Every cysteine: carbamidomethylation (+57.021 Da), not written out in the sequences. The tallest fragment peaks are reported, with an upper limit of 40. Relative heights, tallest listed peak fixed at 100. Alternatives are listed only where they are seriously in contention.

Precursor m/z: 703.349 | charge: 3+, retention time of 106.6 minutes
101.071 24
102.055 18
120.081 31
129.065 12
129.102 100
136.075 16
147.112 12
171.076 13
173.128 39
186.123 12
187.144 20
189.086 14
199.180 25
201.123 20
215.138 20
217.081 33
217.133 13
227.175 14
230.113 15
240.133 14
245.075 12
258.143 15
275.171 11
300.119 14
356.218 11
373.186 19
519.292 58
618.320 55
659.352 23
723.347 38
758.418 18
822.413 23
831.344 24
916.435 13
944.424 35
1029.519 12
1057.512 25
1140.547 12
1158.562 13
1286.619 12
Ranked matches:
1) TDEEARELLTQVGM[+15.9949]PFQK, 0.99
Intensity explained: 65%
Protein match: Large ribosomal subunit protein uL5 (rplE, P12877)
Position in protein: 162-179
Species: Bacillus subtilis
Precursor neutral mass: 2107.025 Da
Cleavage: one end was not made by the enzyme
Residues whose order the peaks leave open: T1-D2, E3-E7, G13-M14, P15-F16
Annotation:
101.071	imm(Q)
102.055	imm(E)
120.081	imm(F)
129.102	y1-H2O
147.112	y1
189.086	a2
217.081	b2
258.143	y2-NH3
275.171	y2
356.218	internal-ELL
373.186	internal-PFQ
519.292	y4
659.352	y6-CH4SO
723.347	y6
758.418	y7-CH4SO
822.413	y7
831.344	b7
916.435	a8
944.424	b8
1029.519	a9
1057.512	b9
1140.547	b10-H2O
1158.562	b10
1286.619	b11

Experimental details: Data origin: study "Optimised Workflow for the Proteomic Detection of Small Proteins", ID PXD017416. Biological source: Bacillus subtilis subsp. subtilis str. 168. Digestion was done with trypsin. How were the ions fragmented? By HCD.